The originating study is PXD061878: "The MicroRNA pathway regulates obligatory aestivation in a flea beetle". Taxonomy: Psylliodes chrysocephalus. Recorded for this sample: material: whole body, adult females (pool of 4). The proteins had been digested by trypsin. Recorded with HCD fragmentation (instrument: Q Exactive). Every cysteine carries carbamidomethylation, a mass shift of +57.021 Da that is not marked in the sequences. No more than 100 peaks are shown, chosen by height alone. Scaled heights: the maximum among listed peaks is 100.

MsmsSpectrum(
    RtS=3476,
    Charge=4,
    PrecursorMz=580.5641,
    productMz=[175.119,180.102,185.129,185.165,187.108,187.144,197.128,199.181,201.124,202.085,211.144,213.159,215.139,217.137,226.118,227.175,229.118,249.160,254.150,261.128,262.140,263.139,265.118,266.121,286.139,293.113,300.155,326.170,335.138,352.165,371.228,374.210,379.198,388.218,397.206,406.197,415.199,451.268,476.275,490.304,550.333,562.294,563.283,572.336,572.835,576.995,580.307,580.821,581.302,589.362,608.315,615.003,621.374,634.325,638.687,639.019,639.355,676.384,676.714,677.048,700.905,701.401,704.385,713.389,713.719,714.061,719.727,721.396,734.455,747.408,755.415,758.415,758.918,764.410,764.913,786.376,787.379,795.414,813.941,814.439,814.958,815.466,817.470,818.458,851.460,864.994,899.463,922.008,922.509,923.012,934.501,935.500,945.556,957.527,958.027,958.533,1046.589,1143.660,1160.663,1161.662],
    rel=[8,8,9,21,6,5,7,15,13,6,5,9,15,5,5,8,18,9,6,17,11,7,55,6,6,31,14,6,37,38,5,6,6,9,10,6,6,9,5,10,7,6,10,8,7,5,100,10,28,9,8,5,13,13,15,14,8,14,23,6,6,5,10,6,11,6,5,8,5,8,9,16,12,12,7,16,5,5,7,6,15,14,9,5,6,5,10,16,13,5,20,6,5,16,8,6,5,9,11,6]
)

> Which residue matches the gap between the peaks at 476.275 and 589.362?
Subtraction gives 113.087, which matches the residue mass of leucine or isoleucine (L/I) (113.084).

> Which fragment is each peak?
262.14 y2+
476.28 y4+
589.36 y5+
704.39 y6+
817.47 y7+
945.56 y8+
1143.66 y10+
572.34 y10++
700.91 y12++
758.42 y13++
814.96 y14++
922.01 y16++
615.00 y16+++
957.53 y17++
638.69 y17+++
676.38 y18+++
293.11 b2+
406.20 b3+
265.12 a2+
286.14 ADV internal
300.16 LAD internal
266.12 a2+ 13C
572.84 y10++ 13C
639.02 y17+++ 13C
639.36 y17+++ 13C2
676.71 y18+++ 13C
677.05 y18+++ 13C2
701.40 y12++ 13C
758.92 y13++ 13C
815.47 y14++ 13C
922.51 y16++ 13C
923.01 y16++ 13C2
958.03 y17++ 13C
958.53 y17++ 13C2

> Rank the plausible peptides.
YELADVLDKEPTKLDITIDK, 0.99

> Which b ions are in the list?
b2 and b3.